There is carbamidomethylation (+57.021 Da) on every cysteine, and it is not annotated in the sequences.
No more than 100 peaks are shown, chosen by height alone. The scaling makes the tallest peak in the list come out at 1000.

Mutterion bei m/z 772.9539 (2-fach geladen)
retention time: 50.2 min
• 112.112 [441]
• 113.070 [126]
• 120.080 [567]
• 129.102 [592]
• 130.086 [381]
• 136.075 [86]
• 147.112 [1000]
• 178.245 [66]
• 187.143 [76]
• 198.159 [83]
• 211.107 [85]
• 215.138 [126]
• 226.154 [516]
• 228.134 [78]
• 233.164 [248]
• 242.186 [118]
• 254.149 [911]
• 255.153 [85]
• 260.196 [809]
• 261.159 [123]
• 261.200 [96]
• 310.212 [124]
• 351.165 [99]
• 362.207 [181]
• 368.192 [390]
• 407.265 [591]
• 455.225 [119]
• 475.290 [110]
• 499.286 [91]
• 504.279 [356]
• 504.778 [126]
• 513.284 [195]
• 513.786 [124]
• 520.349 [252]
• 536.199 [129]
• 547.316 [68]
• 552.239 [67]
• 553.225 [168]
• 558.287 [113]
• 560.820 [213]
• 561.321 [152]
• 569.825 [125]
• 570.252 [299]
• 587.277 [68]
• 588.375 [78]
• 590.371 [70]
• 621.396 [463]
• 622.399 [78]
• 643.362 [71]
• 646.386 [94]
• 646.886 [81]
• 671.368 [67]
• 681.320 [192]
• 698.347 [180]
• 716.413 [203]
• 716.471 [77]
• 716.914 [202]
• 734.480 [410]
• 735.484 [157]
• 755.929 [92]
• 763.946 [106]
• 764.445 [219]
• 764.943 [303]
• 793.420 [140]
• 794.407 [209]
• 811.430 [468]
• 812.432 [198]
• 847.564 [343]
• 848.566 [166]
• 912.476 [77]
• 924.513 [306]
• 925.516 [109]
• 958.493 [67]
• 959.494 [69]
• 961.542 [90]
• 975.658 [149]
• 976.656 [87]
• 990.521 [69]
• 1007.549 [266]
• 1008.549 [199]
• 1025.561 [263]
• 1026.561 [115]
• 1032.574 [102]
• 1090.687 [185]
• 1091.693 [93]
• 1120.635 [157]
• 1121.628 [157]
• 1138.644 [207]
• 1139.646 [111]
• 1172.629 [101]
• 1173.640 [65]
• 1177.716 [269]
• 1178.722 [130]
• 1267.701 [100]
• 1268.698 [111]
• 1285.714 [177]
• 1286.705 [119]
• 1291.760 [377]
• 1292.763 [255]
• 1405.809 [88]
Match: (+26.02)-INNSDKIITLFIK, probability 25%
Fragment ions: a1 (112.112), F immonium (120.080), y1-H2O (129.102), y1-NH3 (130.086), y1 (147.112), int. IT-CO (187.143), int. IT (215.138), a2 (226.154), int. LF-CO (233.164), y2-H2O (242.186), b2 (254.149), b2 isotope (255.153), y2 (260.196), int. LF (261.159), y2 isotope (261.200), b3-NH3 (351.165), int. TLF (362.207), b3 (368.192), y3 (407.265), b4 (455.225), int. ITLF (475.290), b9-H2O++ (504.279), b9-H2O++ isotope (504.778), b9++ (513.284), b9++ isotope (513.786), y4 (520.349), b5-H2O (552.239), b5-NH3 (553.225), b10-H2O++ (560.820), b10-H2O++ isotope (561.321), b10++ (569.825), b5 (570.252), y5 (621.396), y5 isotope (622.399), b11++ (643.362), y11++ (646.386), y11++ isotope (646.886), b6-NH3 (681.320), b6 (698.347), y6-H2O (716.471), y6 (734.480), y6 isotope (735.484), precursor-H2O++ (763.946), precursor-NH3++ (764.445), precursor-NH3++ isotope (764.943), b7-H2O (793.420), b7-NH3 (794.407), b7 (811.430), b7 isotope (812.432), y7 (847.564), y7 isotope (848.566), b8 (924.513), b8 isotope (925.516), y8 (975.658), y8 isotope (976.656), b9-H2O (1007.549), b9-H2O isotope (1008.549), b9 (1025.561), b9 isotope (1026.561), y9 (1090.687), y9 isotope (1091.693), b10-H2O (1120.635), b10-NH3 (1121.628), b10 (1138.644), b10 isotope (1139.646), y10 (1177.716), y10 isotope (1178.722), b11-H2O (1267.701), b11-NH3 (1268.698), b11 (1285.714), y11 (1291.760), y11 isotope (1292.763), y12 (1405.809)

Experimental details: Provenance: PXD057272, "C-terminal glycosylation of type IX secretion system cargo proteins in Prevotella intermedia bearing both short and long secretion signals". Sampled organism(s): Prevotella intermedia ATCC 25611 = DSM 20706. Sample conditions: strain: ATCC 25611; medium: brain-heart infusion and tryptic soy broth with hemin, vitamin K and cysteine; time: 24 h growth. Digestion enzyme: trypsin. The instrument in this experiment was Orbitrap Fusion Lumos.